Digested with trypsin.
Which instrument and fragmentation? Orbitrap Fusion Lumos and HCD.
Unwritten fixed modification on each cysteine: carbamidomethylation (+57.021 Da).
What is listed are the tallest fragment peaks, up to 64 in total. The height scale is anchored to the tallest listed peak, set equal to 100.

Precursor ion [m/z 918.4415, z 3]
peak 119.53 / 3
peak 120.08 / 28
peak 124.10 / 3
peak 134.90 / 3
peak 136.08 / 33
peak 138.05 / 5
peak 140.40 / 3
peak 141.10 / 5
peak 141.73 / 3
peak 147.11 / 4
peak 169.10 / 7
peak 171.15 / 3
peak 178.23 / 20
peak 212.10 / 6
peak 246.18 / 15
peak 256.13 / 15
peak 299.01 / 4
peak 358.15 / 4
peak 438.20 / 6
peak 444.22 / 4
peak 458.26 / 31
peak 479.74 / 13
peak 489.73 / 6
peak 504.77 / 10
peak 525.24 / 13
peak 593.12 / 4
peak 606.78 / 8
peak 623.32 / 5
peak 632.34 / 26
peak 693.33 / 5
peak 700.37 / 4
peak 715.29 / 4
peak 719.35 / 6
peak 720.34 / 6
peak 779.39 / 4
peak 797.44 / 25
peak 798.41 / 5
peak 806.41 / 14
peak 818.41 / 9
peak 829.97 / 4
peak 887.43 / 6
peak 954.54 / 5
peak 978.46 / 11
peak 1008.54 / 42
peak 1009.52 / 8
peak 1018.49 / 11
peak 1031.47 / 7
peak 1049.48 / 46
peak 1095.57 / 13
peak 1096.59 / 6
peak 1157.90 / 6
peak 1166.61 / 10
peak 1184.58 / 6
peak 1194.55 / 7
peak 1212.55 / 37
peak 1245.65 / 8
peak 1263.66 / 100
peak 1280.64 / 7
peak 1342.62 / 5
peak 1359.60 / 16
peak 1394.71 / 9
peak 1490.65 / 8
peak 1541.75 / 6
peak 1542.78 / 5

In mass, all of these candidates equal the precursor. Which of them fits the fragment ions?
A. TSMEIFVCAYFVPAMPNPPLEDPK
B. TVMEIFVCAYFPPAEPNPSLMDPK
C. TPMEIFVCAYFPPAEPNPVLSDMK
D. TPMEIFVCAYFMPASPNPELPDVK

D

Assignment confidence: very likely, 95%
Ions assigned: 120.08 -> Imm-F; 136.08 -> Imm-Y; 141.10 -> internal PA-CO; 147.11 -> y1; 169.10 -> internal PA; 212.10 -> internal PN; 246.18 -> y2; 256.13 -> internal PAS; 358.15 -> internal PME; 438.20 -> internal PNPE; 458.26 -> y4; 504.77 -> y9++; 623.32 -> y12-H2O++; 632.34 -> y12++; 719.35 -> b6; 797.44 -> y7; 818.41 -> b7; 978.46 -> b8; 1008.54 -> y9; 1031.47 -> b9-H2O; 1049.48 -> b9; 1095.57 -> y10; 1166.61 -> y11; 1194.55 -> b10-H2O; 1212.55 -> b10; 1245.65 -> y12-H2O; 1263.66 -> y12; 1359.60 -> b11; 1394.71 -> y13; 1490.65 -> b12; 1541.75 -> y14